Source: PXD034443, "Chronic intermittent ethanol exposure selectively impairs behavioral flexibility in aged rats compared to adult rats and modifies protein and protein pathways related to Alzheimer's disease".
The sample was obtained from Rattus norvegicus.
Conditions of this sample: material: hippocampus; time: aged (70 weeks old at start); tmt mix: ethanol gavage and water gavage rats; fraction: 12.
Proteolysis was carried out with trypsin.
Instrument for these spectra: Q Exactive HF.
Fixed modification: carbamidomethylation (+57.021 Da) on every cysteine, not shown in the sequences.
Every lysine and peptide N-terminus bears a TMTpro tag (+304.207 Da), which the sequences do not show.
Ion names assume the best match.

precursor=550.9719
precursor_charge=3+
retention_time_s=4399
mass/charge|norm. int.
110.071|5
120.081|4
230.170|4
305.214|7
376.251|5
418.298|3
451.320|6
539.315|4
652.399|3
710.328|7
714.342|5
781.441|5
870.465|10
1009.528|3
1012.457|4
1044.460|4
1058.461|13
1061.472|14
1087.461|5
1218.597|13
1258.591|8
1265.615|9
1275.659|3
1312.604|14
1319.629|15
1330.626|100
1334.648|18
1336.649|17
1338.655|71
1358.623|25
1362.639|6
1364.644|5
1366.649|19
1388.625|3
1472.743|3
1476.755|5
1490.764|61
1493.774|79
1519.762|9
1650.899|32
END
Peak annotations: no ion series assigned
Sequence: unassigned
Observed mass: 1649.894 Da